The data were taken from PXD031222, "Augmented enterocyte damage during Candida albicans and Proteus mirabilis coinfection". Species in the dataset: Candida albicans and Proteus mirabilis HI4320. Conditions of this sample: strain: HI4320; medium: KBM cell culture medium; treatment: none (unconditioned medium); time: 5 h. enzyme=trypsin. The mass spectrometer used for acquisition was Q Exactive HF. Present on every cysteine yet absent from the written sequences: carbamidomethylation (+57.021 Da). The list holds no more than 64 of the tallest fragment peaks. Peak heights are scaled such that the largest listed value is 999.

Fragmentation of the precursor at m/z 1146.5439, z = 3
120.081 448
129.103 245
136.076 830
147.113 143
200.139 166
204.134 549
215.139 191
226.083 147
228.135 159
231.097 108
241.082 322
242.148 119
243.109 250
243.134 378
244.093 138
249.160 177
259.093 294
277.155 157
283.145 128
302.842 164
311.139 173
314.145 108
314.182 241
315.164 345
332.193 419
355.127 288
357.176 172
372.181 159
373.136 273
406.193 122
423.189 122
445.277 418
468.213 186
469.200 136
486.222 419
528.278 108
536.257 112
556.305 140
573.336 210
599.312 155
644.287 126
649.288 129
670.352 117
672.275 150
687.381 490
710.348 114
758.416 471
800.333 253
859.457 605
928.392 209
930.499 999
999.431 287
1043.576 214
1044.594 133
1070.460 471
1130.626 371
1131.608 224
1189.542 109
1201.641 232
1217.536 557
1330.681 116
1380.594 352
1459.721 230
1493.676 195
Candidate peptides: {"YGENAHQQAAFYIEENIEEASIATANQLQGK": "high"}
Elemental formula: C149H225N41O53 | Error: -2.1 ppm | Explained intensity: 89% | Cleavages seen: 22 of 30 | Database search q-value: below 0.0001 | Order not fixed by the main ion series: Y1-H6, E14-I17
Identified fragments: 147.113 [y1], 204.134 [y2], 332.193 [y3], 445.277 [y4], 573.336 [y5], 687.381 [y6], 758.416 [y7], 859.457 [y8], 930.499 [y9], 1043.576 [y10], 1130.626 [y11], 1201.641 [y12], 1330.681 [y13], 1459.721 [y14], 672.275 [b6], 800.333 [b7], 928.392 [b8], 999.431 [b9], 1070.460 [b10], 1217.536 [b11], 1380.594 [b12], 1493.676 [b13], 129.103 [y1-H2O], 314.182 [y3-H2O], 315.164 [y3-NH3], 556.305 [y5-NH3], 670.352 [y6-NH3], 1189.542 [a11], 200.139 [internal NI-CO], 215.139 [internal IE-CO], 226.083 [internal EN-H2O], 228.135 [internal NI], 231.097 [internal EE-CO], 241.082 [internal EE-H2O], 242.148 [internal QL], 243.109 [internal NQ], 243.134 [internal IE], 244.093 [internal EN], 249.160 [internal YI-CO], 259.093 [internal EE], 277.155 [internal YI], 283.145 [internal FY-CO], 311.139 [internal FY], 314.145 [internal ANQ], 355.127 [internal EEN-H2O], 357.176 [internal ENI], 373.136 [internal EEN], 406.193 [internal YIE], 486.222 [internal IEEN], 120.081 [imm. F], 136.076 [imm. Y]